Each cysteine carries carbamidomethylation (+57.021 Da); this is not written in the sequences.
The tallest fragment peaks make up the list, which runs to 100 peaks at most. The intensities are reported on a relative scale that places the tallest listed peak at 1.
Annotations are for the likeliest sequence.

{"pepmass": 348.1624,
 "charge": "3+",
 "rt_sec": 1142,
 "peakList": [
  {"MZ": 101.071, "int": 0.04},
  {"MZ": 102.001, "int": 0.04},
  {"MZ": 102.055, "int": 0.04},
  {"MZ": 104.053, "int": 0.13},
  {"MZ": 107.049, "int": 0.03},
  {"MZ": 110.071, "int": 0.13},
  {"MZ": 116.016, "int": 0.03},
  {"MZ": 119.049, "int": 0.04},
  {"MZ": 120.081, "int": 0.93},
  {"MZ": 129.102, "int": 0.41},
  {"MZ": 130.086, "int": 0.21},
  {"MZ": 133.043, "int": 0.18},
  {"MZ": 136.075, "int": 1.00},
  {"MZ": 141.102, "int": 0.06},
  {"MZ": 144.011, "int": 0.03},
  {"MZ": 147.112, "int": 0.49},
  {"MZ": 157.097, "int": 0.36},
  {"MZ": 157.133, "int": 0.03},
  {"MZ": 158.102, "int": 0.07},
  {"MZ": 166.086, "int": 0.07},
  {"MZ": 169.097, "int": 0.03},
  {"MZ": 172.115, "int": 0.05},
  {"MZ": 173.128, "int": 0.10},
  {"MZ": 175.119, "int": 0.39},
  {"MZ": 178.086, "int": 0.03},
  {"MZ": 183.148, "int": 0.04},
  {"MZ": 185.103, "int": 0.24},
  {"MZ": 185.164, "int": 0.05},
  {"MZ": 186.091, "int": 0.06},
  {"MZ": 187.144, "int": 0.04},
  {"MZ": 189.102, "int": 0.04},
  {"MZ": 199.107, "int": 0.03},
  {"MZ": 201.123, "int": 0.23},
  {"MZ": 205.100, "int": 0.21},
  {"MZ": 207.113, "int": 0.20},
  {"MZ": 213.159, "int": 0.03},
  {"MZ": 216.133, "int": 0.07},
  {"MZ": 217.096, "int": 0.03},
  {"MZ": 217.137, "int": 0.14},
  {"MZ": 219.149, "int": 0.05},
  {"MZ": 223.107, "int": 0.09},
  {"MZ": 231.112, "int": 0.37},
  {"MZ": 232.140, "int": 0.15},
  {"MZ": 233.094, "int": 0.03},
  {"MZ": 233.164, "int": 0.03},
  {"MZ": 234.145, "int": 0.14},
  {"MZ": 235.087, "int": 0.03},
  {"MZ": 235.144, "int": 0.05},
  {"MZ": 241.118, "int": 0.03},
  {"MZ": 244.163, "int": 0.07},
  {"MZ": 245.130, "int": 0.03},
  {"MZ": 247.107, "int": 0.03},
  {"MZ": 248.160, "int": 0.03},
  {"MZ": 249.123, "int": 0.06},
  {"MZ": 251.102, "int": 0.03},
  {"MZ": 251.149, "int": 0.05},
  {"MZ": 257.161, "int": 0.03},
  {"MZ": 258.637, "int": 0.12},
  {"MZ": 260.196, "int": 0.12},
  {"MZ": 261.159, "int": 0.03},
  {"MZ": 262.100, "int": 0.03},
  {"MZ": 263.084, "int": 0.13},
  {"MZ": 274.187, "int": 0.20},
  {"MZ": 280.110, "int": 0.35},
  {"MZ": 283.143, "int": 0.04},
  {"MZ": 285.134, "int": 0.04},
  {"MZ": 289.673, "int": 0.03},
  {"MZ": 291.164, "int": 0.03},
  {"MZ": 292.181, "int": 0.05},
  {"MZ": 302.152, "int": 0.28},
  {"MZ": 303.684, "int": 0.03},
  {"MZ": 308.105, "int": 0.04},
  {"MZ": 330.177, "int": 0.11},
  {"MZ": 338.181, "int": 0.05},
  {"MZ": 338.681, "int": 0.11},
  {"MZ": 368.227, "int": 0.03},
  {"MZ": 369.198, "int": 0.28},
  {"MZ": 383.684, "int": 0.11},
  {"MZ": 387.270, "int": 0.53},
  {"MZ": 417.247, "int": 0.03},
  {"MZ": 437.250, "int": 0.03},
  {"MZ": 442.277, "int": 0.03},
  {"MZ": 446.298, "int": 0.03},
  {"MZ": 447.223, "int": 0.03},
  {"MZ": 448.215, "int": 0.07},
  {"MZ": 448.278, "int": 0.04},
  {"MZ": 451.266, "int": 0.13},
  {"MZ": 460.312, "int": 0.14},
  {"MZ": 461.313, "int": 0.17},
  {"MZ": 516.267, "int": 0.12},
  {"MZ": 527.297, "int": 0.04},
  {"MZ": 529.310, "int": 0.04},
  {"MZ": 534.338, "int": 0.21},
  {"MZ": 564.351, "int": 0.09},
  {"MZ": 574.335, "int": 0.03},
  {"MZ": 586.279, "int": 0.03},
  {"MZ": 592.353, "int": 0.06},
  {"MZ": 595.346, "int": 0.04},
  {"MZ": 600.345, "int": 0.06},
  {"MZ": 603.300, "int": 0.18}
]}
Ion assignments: y1 at 175.119 | y2 at 232.140 | y3 at 369.198 | y3^2+ at 185.103 | y4 at 516.267 | y4^2+ at 258.637 | y5 at 603.300 | y5^2+ at 302.152 | y6^2+ at 383.684 | y7-H2O^2+ at 448.215 | a1 at 102.055 | a2 at 249.123 | immonium H at 110.071 | immonium F at 120.081 | immonium Y at 136.075
Rank 1: EFYSFHGR - 99%
Elemental formula: C49H63N13O13 | Precursor error: -1.4 ppm | Bond coverage: 6 of 7 | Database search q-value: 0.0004 | Measured neutral mass: 1041.465 Da | Order taken from the database: E1-F2

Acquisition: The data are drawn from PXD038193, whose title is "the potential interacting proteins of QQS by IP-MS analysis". Sample: Arabidopsis thaliana. The study looks for proteins that interact with QQS in Arabidopsis anthers at flower stages 12-15. Anthers from plants overexpressing tagged QQS (35S:QQS-Flag or 35S:QQS-GFP) and from wild type were immunoprecipitated with anti-FLAG or anti-GFP and analysed by MS. Wild type serves as the background control for each tag. Anthers at flower stages 12-15 were collected; proteins were immunoprecipitated via the FLAG or GFP tag and analysed by LC-MS/MS on an LTQ instrument. Sample details: material: anthers; time: flower stage 12-15; genotype: wild type; extract: anti-FLAG immunoprecipitation. Proteins were subjected to digestion with trypsin. Data were collected with HCD fragmentation on LTQ.